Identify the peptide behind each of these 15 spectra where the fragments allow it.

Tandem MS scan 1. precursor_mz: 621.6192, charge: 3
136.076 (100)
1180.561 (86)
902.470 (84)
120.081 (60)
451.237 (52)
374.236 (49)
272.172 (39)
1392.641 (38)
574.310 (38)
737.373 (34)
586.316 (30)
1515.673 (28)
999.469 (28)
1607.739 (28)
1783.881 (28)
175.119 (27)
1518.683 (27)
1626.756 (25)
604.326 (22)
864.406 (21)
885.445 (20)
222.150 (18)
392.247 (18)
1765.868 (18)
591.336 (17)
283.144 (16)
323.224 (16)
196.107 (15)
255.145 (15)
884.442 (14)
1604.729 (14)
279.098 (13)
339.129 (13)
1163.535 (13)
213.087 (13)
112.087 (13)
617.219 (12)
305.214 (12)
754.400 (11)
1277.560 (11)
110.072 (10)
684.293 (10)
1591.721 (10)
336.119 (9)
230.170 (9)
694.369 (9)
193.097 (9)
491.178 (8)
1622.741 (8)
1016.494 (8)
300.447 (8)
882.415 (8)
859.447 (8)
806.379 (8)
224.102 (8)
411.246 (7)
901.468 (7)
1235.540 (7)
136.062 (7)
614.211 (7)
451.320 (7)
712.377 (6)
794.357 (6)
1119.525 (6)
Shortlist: unknown

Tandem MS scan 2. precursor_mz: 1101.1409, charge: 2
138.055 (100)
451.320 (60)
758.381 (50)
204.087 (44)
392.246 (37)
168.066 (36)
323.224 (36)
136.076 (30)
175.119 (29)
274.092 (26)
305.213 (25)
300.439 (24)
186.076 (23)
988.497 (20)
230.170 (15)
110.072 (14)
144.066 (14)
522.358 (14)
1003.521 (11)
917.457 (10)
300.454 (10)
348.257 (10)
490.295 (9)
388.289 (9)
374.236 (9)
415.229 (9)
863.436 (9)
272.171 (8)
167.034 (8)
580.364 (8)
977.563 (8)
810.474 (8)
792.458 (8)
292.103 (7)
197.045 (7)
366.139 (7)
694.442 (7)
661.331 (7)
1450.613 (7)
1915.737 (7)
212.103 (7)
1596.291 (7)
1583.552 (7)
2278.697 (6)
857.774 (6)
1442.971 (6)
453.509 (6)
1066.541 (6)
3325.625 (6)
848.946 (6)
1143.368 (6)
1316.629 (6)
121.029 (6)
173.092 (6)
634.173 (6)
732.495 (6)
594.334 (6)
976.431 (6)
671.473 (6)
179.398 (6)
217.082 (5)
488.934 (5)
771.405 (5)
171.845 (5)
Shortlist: unidentified

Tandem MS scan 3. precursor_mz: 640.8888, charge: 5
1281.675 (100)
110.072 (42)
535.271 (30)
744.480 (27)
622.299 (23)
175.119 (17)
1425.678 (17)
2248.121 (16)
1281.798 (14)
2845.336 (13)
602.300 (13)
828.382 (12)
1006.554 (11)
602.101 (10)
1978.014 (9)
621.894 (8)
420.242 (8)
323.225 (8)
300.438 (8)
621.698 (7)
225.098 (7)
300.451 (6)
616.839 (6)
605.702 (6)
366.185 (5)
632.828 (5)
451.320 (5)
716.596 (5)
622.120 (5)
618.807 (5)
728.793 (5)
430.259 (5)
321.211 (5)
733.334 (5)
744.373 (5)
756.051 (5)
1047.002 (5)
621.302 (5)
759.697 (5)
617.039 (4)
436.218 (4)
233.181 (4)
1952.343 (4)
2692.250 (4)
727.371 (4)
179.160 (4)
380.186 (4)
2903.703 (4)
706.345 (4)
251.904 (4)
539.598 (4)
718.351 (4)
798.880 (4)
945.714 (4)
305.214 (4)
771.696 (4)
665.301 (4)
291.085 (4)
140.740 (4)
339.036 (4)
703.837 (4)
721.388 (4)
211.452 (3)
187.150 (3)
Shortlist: unassigned

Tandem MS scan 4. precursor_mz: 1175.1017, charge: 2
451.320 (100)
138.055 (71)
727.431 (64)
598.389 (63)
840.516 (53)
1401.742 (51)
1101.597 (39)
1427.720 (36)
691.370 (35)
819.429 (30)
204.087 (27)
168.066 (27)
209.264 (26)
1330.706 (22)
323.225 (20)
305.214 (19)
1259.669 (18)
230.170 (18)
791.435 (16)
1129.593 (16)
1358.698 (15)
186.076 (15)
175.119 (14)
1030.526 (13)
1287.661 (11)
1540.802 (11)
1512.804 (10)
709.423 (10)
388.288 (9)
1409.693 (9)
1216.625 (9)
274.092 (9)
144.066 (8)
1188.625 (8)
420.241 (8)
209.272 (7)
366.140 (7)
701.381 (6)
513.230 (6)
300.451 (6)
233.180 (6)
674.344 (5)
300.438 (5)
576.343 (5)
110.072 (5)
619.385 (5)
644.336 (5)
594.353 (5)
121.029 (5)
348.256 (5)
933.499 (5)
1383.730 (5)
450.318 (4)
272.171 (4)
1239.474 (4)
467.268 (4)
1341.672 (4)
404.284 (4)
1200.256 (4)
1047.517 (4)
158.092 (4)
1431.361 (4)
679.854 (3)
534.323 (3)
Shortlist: no reliable match

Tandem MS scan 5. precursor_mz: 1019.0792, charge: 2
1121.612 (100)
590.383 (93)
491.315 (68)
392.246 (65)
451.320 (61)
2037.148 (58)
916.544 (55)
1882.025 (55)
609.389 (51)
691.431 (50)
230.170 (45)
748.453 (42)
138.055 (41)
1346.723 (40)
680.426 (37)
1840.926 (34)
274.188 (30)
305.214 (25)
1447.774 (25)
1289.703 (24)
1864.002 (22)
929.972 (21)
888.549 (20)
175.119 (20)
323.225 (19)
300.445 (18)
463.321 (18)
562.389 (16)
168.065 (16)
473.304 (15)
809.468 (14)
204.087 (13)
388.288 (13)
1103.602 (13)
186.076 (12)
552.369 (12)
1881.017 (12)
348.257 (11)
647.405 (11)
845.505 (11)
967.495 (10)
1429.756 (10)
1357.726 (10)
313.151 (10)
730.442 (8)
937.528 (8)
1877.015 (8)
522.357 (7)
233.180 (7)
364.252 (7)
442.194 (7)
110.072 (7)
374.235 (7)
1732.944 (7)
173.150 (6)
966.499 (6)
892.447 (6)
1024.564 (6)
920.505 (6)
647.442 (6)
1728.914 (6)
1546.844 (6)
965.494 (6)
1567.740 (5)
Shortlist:
- (+304.21)-SVVTT(+79.97)ARM(+15.99)QVLK(+304.21) (0.30)
Ion assignments:
| m/z | ion |
|---|---|
| 305.21 | whole tag |
| 364.25 | a1 |
| 392.25 | b1 |
| 451.32 | y1 |
| 463.32 | a2 |
| 473.30 | b2-H2O |
| 491.32 | b2 |
| 562.39 | a3 |
| 590.38 | b3 |
| 691.43 | b4 |
| 845.51 | b6-H3PO4 |
| 1346.72 | y8 |
| 1429.76 | y9-H2O |
| 1447.77 | y9 |
| 1546.84 | y10 |
| 2037.15 | parent |

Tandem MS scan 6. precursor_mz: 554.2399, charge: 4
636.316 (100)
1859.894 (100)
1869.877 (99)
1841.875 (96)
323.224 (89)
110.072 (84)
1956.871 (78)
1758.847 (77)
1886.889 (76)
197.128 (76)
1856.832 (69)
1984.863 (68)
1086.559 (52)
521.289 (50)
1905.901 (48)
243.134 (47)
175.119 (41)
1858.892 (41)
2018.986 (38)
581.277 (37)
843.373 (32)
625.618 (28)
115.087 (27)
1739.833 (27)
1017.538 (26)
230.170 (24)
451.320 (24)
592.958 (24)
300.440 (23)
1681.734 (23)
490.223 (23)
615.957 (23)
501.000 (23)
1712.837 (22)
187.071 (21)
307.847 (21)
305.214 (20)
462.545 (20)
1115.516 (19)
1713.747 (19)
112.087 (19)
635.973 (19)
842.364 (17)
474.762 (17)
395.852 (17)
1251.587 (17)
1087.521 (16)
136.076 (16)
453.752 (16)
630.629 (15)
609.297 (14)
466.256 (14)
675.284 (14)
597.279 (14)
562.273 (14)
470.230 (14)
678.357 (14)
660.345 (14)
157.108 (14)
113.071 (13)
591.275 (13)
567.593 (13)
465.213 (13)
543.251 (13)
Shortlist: no confident match

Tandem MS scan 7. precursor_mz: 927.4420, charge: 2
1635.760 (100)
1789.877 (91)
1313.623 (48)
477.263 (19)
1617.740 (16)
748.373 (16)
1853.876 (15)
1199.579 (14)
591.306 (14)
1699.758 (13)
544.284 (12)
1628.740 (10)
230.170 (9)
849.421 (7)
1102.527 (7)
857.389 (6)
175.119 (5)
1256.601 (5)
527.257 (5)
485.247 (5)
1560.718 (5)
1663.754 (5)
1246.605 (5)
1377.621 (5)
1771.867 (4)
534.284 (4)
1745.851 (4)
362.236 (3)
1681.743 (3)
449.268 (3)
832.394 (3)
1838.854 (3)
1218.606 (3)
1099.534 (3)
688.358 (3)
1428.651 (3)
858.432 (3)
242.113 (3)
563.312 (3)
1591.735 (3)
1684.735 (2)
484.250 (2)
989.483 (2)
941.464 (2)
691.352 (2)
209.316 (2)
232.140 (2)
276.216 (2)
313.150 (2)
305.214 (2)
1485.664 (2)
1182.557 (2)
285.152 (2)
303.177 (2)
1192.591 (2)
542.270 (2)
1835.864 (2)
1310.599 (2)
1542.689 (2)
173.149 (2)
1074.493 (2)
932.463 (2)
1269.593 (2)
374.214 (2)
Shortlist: no peptide assigned

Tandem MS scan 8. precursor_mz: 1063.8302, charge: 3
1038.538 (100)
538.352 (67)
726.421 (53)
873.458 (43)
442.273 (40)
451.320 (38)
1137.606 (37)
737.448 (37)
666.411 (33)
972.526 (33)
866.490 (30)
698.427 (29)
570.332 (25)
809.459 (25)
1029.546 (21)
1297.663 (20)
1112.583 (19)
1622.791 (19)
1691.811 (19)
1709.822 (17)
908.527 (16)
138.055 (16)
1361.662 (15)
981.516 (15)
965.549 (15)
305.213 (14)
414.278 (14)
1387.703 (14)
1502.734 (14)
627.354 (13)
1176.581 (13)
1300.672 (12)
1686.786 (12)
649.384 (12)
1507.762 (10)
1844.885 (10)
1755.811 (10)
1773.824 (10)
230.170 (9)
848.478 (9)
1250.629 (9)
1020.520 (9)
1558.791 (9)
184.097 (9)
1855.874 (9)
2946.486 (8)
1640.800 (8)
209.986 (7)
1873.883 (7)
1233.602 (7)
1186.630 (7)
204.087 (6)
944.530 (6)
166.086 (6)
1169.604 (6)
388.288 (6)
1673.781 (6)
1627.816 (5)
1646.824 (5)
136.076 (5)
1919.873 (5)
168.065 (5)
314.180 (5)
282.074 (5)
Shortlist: unidentified

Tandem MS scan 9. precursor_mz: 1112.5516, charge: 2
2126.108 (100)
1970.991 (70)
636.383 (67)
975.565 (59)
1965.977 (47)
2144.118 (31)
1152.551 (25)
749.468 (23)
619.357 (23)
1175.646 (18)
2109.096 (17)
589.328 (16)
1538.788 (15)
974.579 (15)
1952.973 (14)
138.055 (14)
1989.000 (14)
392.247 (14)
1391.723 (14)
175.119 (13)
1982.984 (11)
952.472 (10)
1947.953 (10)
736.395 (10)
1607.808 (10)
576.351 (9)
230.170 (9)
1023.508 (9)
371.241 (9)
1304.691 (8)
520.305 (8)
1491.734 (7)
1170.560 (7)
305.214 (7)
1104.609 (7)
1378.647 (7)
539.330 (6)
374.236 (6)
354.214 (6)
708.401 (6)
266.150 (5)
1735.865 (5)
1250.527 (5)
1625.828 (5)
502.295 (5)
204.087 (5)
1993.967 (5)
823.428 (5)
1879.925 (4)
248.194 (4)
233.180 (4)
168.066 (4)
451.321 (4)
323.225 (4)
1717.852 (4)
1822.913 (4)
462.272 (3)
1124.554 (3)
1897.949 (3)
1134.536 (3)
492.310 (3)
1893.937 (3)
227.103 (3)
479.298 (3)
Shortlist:
- (+304.21)-SQS(+79.97)FSEAEPQLPPAPVR (0.80)
- (+304.21)-SQSFS(+79.97)EAEPQLPPAPVR (0.10)
- (+304.21)-S(+79.97)QSFSEAEPQLPPAPVR (0.05)
Too few site-determining ions to place the modification firmly.
Protein: Tensin-1 (TNS1, Q9HBL0)
Ion assignments (best match):
| m/z | ion |
|---|---|
| 175.12 | y1 |
| 266.15 | internal-PPA |
| 305.21 | whole tag |
| 354.21 | y3-NH3 |
| 371.24 | y3 |
| 392.25 | b1 |
| 462.27 | internal-PPAPV |
| 492.31 | a2 |
| 502.30 | b2-H2O |
| 520.31 | b2 |
| 539.33 | y5 |
| 589.33 | b3-H3PO4 |
| 619.36 | y6-NH3 |
| 636.38 | y6 |
| 736.40 | b4-H3PO4 |
| 749.47 | y7 |
| 823.43 | b5-H3PO4 |
| 952.47 | b6-H3PO4 |
| 974.58 | y9 |
| 1023.51 | b7-H3PO4 |
| 1152.55 | b8-H3PO4 |
| 1250.53 | b8 |

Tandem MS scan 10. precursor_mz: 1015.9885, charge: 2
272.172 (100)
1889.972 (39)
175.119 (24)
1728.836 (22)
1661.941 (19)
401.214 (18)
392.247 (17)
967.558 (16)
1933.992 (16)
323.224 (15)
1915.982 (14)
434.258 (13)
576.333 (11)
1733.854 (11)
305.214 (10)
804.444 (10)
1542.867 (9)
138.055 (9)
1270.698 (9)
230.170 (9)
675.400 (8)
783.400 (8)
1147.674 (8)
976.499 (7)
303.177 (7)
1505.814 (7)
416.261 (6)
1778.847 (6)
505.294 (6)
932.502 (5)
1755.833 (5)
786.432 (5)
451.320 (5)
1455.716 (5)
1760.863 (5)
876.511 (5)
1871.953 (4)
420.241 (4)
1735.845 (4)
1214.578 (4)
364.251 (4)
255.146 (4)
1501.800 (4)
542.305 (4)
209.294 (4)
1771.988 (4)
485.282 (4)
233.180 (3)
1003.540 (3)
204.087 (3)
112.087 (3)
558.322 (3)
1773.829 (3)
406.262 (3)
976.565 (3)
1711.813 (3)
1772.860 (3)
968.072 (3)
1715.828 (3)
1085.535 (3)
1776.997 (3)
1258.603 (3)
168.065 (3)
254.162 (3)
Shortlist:
- (+304.21)-EAAVEQAQSETS(+79.97)LGAR (0.75)
- (+304.21)-EAAVEQAQS(+79.97)ETSLGAR (0.15)
- (+304.21)-EAAVEQAQSET(+79.97)SLGAR (0.10)
Too few site-determining ions to place the modification firmly.
Protein: Isoform C of DnaJ homolog subfamily B member 6 (DNAJB6, O75190-3)
Ion assignments (best match):
| m/z | ion |
|---|---|
| 112.09 | imm R-NH3 |
| 175.12 | y1 |
| 303.18 | y3 |
| 305.21 | whole tag |
| 406.26 | a1 |
| 416.26 | y4 |
| 434.26 | b1 |
| 485.28 | y5-H3PO4 |
| 505.29 | b2 |
| 558.32 | b3-H2O |
| 576.33 | b3 |
| 675.40 | b4 |
| 786.43 | b5-H2O |
| 804.44 | b5 |
| 932.50 | b6 |
| 1003.54 | b7 |
| 1258.60 | y12-H3PO4 |

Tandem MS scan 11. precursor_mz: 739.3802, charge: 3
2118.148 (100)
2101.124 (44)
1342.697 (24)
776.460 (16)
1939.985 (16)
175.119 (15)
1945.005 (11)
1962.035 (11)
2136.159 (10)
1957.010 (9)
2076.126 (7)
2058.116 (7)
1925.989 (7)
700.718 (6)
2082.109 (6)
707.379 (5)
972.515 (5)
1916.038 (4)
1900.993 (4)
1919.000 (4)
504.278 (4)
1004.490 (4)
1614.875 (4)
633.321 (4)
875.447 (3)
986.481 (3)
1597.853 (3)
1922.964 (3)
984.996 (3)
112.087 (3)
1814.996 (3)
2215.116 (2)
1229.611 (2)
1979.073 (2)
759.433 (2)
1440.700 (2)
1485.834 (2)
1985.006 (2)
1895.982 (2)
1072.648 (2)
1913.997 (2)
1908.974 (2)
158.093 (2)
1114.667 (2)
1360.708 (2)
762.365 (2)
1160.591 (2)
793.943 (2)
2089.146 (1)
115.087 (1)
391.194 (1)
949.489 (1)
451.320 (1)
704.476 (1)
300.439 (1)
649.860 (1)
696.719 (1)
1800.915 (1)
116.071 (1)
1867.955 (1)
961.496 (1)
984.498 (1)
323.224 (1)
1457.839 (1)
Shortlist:
- (+304.21)-LRSDLS(+79.97)RELEEISER (0.99)
Formula: C83[13C]7H156N25[15N]2O35P
Cleavages seen: 9 of 14
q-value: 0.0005
Ion assignments:
| m/z | ion |
|---|---|
| 112.09 | imm R-NH3 |
| 158.09 | y1-NH3 |
| 175.12 | y1 |
| 391.19 | y3 |
| 504.28 | y4 |
| 633.32 | y5 |
| 759.43 | b4-NH3 |
| 762.37 | y6 |
| 776.46 | b4 |
| 875.45 | y7 |
| 972.52 | b14-H3PO4^2 |
| 986.48 | y8-H2O |
| 1004.49 | y8 |
| 1114.67 | b7-H3PO4 |
| 1160.59 | y9 |
| 1229.61 | y10-H3PO4 |
| 1342.70 | y11-H3PO4 |
| 1485.83 | b10-H3PO4 |
| 1614.88 | b11-H3PO4 |
| 1815.00 | b13-H3PO4 |

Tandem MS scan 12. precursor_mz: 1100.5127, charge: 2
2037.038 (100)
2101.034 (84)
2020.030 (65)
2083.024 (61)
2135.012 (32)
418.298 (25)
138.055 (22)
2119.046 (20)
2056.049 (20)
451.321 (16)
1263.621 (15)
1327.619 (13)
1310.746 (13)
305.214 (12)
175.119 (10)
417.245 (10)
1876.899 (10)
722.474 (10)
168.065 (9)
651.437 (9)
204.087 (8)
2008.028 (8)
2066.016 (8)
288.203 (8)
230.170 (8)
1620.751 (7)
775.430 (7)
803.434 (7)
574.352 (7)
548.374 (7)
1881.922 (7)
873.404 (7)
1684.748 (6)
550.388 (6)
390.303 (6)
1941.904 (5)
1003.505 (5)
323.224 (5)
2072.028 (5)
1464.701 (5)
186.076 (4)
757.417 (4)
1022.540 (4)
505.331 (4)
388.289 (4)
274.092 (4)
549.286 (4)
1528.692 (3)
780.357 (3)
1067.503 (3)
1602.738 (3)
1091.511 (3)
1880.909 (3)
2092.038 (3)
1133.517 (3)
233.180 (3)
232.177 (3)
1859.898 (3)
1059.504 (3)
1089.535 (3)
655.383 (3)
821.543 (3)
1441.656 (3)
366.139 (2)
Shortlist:
- (+304.21)-ISS(+79.97)SNPYSTVTM(+15.99)DELR (0.95)
Formula: C83[13C]7H148N21[15N]2O36PS
Cleavages seen: 10 of 15
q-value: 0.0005
Protein: Alpha-actinin-2 (ACTN2, P35609)
Ion assignments:
| m/z | ion |
|---|---|
| 175.12 | y1 |
| 288.20 | y2 |
| 305.21 | whole tag |
| 390.30 | a1 |
| 417.25 | y3 |
| 418.30 | b1 |
| 505.33 | b2 |
| 574.35 | b3-H3PO4 |
| 775.43 | b5-H3PO4 |
| 780.36 | y6 |
| 873.40 | b5 |
| 1003.51 | y9-CH4SO |
| 1067.50 | y9 |
| 1091.51 | parent-H2O^2 |
| 1133.52 | b7 |
| 1263.62 | y11-CH4SO |
| 1327.62 | y11 |
| 1441.66 | y12 |
| 1464.70 | y13-CH4SO |
| 1528.69 | y13 |
| 1684.75 | y15-H3PO4 |

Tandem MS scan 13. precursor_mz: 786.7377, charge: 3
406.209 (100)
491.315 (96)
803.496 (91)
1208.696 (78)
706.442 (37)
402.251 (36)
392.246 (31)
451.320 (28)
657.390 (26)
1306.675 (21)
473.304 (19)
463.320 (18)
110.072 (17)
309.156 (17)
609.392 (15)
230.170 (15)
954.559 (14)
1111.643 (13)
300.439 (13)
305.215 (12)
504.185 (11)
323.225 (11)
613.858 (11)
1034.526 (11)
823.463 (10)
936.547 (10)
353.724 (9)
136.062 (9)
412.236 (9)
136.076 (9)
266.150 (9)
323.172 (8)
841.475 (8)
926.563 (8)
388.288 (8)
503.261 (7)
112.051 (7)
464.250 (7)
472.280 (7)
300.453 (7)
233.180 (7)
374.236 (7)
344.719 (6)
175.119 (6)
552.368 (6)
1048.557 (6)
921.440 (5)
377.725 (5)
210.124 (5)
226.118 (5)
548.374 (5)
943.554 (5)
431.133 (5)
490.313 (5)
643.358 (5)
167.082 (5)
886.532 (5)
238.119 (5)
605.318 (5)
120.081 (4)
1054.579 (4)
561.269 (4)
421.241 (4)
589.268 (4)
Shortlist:
- (+304.21)-SVPS(+79.97)PSLPPAGT(+79.97)PPGTK(+304.21) (0.99)
Formula: C87[13C]14H168N20[15N]4O35P2
Cleavages seen: 9 of 16
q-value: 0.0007
Protein: Nascent polypeptide-associated complex subunit alpha, muscle-specific form (NACA, E9PAV3)
Ion assignments:
| m/z | ion |
|---|---|
| 226.12 | internal-PAG |
| 266.15 | internal-PPA |
| 305.22 | whole tag |
| 323.17 | internal-PPAG |
| 344.72 | y4-H2O^2 |
| 353.72 | y4^2 |
| 392.25 | b1 |
| 402.25 | y5^2 |
| 451.32 | y1 |
| 463.32 | a2 |
| 472.28 | y7-H3PO4^2 |
| 473.30 | b2-H2O |
| 491.32 | b2 |
| 504.19 | internal-PPAGT(+79.97) |
| 552.37 | y2 |
| 605.32 | y9^2 |
| 609.39 | y3 |
| 657.39 | b4-H3PO4 |
| 706.44 | y4 |
| 803.50 | y5 |
| 841.48 | b6-H3PO4 |
| 886.53 | y6-H3PO4 |
| 921.44 | b6-H2O |
| 943.55 | y7-H3PO4 |
| 954.56 | b7-H3PO4 |
| 1034.53 | b7-H2O |
| 1111.64 | y9-H3PO4 |
| 1208.70 | y10-H3PO4 |
| 1306.68 | y10 |

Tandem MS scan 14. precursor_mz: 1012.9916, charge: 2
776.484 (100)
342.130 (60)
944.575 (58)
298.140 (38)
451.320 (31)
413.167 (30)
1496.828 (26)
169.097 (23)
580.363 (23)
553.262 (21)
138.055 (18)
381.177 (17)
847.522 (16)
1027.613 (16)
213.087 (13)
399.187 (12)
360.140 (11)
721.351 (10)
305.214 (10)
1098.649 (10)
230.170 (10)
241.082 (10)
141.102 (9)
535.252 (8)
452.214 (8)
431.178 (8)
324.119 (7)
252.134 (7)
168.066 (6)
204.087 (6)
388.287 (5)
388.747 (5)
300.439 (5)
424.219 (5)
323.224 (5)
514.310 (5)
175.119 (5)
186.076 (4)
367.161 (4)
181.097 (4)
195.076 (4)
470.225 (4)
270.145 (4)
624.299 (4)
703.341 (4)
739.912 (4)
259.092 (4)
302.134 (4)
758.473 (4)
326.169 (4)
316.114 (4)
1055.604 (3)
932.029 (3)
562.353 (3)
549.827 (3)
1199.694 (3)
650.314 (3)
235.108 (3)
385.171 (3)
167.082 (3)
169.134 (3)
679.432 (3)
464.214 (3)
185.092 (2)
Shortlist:
- (+42.01)-SETAPAETAT(+79.97)PAPVEK(+304.21) (0.99)
Formula: C78[13C]7H139N18[15N]2O34P
Cleavages seen: 9 of 15
Protein: Histone H1.5 (H1-5, P16401)
Ion assignments:
| m/z | ion |
|---|---|
| 141.10 | internal-AP-CO |
| 169.10 | internal-AP |
| 241.08 | b2-H2O |
| 252.13 | internal-TAP-H2O |
| 259.09 | b2 |
| 270.15 | internal-TAP |
| 298.14 | internal-PAE |
| 302.13 | internal-ETA |
| 305.21 | whole tag |
| 326.17 | internal-PVE |
| 342.13 | b3-H2O |
| 360.14 | b3 |
| 399.19 | internal-ETAP |
| 413.17 | b4-H2O |
| 431.18 | b4 |
| 451.32 | y1 |
| 470.23 | internal-PAETA |
| 549.83 | y8-H3PO4^2 |
| 562.35 | y2-H2O |
| 580.36 | y2 |
| 679.43 | y3 |
| 758.47 | y4-H2O |
| 776.48 | y4 |
| 847.52 | y5 |
| 944.58 | y6 |
| 1027.61 | y7-H3PO4 |
| 1098.65 | y8-H3PO4 |
| 1199.69 | y9-H3PO4 |
| 1496.83 | y12-H3PO4 |

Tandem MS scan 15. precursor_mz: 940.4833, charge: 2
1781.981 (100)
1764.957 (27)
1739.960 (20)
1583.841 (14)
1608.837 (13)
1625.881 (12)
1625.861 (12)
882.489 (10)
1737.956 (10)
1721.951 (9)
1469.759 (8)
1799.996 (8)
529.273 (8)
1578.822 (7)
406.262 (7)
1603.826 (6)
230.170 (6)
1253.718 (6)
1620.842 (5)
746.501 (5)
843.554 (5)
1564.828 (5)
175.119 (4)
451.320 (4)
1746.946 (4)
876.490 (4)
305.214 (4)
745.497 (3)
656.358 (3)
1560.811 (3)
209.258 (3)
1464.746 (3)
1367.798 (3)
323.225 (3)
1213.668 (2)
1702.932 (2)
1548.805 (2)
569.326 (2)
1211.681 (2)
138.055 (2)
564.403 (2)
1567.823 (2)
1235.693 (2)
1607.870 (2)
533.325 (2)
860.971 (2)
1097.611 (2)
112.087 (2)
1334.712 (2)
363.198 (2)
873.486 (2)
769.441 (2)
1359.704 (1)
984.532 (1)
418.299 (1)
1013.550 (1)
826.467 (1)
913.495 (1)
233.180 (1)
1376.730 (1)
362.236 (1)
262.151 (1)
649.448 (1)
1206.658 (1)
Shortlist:
- (+304.21)-TYSLGSALRPS(+79.97)TSR (0.85)
Formula: C71[13C]7H132N21[15N]2O28P
Cleavages seen: 12 of 13
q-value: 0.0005
Protein: Vimentin (VIM, P08670)
Ion assignments:
| m/z | ion |
|---|---|
| 112.09 | imm R-NH3 |
| 175.12 | y1 |
| 262.15 | y2 |
| 305.21 | whole tag |
| 363.20 | y3 |
| 406.26 | b1 |
| 529.27 | y5-H3PO4 |
| 569.33 | b2 |
| 656.36 | b3 |
| 769.44 | b4 |
| 826.47 | b5 |
| 913.50 | b6 |
| 984.53 | b7 |
| 1013.55 | y10-H3PO4 |
| 1097.61 | b8 |
| 1213.67 | y12-H3PO4 |
| 1253.72 | b9 |
| 1376.73 | y13-H3PO4 |
| 1607.87 | b13-H3PO4 |

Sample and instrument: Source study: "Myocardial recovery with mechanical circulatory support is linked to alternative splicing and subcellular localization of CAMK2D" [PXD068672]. The biological source of the sample is Homo sapiens. The sample was digested using trypsin. Tandem mass spectra were obtained on Q Exactive HF-X. The software merged each recognised isotope cluster into one peak at charge 1.